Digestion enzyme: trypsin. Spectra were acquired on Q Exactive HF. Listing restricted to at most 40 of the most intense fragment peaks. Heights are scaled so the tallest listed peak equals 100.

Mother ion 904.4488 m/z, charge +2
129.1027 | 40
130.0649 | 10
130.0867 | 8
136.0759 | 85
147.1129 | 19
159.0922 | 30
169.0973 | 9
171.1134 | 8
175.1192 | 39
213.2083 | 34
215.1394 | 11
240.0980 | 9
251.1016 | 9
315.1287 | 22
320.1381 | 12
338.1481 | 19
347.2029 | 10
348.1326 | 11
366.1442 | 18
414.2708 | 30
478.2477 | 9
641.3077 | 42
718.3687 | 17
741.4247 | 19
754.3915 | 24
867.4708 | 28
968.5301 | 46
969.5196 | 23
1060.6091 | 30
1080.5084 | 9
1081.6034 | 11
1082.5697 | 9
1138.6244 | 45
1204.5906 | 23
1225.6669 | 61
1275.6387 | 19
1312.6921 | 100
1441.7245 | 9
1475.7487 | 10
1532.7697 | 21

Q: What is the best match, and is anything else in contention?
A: SSTGYSSGLTLIYMTAR
Match confidence: 99%

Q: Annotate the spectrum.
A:
- y12, 1312.69
- Imm-Y, 136.08
- y11, 1225.67
- y8, 968.53
- y10, 1138.62
- y5, 641.31
- y1, 175.12
- y7, 867.47
- y6, 754.39
- b4-H2O, 315.13
- y14, 1532.77
- y9, 1081.60
- LT internal, 215.14
- y13, 1475.75
- y3, 347.20
- YS internal, 251.10
- y4, 478.25
- GL internal, 171.11

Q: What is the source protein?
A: VWFD domain-containing protein (DPMN_057009, A0A9D4HU52), residues 2563 to 2579 (other genes whose proteins hold it: 1).

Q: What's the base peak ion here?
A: The m/z 1312.6921 peak is y12, meaning the last 12 residues (SSGLTLIYMTAR), charge 1+.

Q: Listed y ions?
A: y1, y3, y4, y5, y6, y7, y8, y9, y10, y11, y12, y13 and y14.

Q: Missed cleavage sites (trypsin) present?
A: None present.